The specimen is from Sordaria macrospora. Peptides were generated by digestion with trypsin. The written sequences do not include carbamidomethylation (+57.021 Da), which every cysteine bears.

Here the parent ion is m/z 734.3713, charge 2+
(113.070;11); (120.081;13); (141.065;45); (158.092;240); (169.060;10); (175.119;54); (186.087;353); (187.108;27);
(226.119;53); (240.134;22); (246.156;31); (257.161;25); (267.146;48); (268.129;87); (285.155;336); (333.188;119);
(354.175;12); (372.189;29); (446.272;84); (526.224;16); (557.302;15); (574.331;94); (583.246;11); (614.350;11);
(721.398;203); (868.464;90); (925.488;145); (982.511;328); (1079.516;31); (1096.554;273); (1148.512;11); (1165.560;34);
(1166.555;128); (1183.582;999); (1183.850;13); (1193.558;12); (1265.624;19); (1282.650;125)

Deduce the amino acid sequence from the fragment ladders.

Precursor m/z 734.3713, charge 2+, neutral mass 1466.728 Da.

Series: y; read from: C-terminus; start: water plus a proton (19.018):
y1 175.119: +156.101 = R
y2 246.156: +71.037 = A
y3 333.188: +87.032 = S
y4 446.272: +113.084 = L/I
y5 574.331: +128.059 = Q
y6 721.398: +147.067 = F
y7 868.464: +147.066 = F
y8 925.488: +57.024 = G
y9 982.511: +57.023 = G
y10 1096.554: +114.043 = N
y11 1183.582: +87.028 = S
y12 1282.650: +99.068 = V
Gap between the last y ion and the whole peptide (MH+): 185.09 = perhaps A + N, or G + Q (order unknown)

b ions, from the N-terminus, starting at a proton (1.007):
b2 186.087: +185.080 = perhaps A + N, or G + Q (order unknown)
b3 285.155: +99.068 = V
b4 372.189: +87.034 = S

Result: {185.080}VSNGGFFQLSAR, incomplete where a mass is shown. L stands for leucine or isoleucine, which have the same mass.

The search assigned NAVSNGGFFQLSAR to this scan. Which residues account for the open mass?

185.080 Da is NA, whose residues add up to 185.080.
Total: 1466.727 Da calculated, 1466.728 Da from the precursor.

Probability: 99%
Fragment assignments: 1183.582 (y(11)); 186.087 (b(2)); 285.155 (b(3)); 982.511 (y(9)); 1096.554 (y(10)); 158.092 (a(2)); 721.398 (y(6)); 925.488 (y(8)); 1166.555 (y(11)-NH3); 1282.650 (y(12)); 333.188 (y(3)); 574.331 (y(5)); 868.464 (y(7)); 268.129 (b(3)-NH3); 446.272 (y(4)); 175.119 (y(1)); 267.146 (b(3)-H2O); 246.156 (y(2)); 1079.516 (y(10)-NH3); 372.189 (b(4)); 187.108 (internal-VS); 257.161 (a(3)); 1265.624 (y(12)-NH3); 526.224 (b(6)-NH3); 557.302 (y(5)-NH3); 120.081 (imm. F); 354.175 (b(4)-H2O); 583.246 (b(7)-NH3); 169.060 (b(2)-NH3)